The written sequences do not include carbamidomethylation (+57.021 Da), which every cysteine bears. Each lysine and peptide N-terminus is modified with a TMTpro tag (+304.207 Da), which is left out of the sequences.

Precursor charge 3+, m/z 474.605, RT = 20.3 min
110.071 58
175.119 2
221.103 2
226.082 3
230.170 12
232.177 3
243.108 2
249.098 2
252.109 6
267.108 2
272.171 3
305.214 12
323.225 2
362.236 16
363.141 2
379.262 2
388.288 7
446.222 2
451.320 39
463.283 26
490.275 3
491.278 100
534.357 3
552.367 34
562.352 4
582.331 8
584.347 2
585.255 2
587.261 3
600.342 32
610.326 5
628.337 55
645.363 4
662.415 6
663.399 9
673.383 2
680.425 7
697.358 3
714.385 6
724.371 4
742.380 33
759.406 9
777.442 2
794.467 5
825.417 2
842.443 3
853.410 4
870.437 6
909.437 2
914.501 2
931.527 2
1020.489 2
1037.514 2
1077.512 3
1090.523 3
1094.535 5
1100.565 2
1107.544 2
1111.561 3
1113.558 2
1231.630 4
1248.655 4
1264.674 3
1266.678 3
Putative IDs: {"GEHNQTK": "very high"}
PTMs: only the fixed ones
Intensity explained: 80%
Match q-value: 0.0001
Source protein: LIM domain and actin-binding protein 1 (Lima1, Q9ERG0)
Position in protein: 204-210
Residues whose order the peaks leave open: none
What each peak is: y1 at 451.320; y2 at 552.367; y3 at 680.425; y4 at 794.467; y5 at 931.527; b1 at 362.236; b2 at 491.278; b3 at 628.337; b4 at 742.380; b5 at 870.437; y2-H2O at 534.357; y3-H2O at 662.415; y3-NH3 at 663.399; y4-NH3 at 777.442; y5-NH3 at 914.501; b3-H2O at 610.326; b4-H2O at 724.371; b5-NH3 at 853.410; a2 at 463.283; a3 at 600.342; a4 at 714.385; a5 at 842.443; int(NQ) at 243.108; int(EH-H2O) at 249.098; int(HN) at 252.109; int(EH) at 267.108; imm. H at 110.071; tag ion at 305.214

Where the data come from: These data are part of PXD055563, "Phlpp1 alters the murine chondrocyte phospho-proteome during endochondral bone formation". Sample: Mus musculus. Digestion: trypsin. The experiment used Orbitrap Fusion Lumos as its mass spectrometer.